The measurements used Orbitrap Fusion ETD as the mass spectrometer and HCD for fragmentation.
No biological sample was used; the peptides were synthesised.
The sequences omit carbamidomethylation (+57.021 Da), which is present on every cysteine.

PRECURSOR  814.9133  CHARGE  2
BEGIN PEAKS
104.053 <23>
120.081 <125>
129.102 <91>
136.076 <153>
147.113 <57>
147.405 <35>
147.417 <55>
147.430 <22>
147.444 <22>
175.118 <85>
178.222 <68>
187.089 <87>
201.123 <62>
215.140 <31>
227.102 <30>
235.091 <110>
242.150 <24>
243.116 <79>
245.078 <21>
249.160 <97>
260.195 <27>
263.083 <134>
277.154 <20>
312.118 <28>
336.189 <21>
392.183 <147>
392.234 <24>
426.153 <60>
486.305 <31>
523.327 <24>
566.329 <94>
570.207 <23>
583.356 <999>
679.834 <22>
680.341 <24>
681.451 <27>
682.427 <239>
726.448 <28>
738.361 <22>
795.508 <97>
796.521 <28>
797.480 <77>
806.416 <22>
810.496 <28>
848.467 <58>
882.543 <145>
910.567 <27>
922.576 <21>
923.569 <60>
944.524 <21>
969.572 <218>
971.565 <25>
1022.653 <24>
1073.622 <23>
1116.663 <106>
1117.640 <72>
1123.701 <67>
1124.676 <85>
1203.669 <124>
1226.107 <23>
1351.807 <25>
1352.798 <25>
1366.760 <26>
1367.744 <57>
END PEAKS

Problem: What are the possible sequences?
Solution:
1. MMYSFSSLVPPTIR [very strong]

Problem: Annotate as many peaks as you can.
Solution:
* 104.053 = Imm-M
* 120.081 = Imm-F
* 136.076 = Imm-Y
* 175.118 = y1
* 201.123 = internal SL
* 215.140 = internal TI
* 235.091 = a2
* 245.078 = b2-H2O
* 426.153 = b3
* 486.305 = y4
* 566.329 = y5-NH3
* 583.356 = y5
* 682.427 = y6
* 795.508 = y7
* 796.521 = y7+i
* 882.543 = y8
* 969.572 = y9
* 1203.669 = y11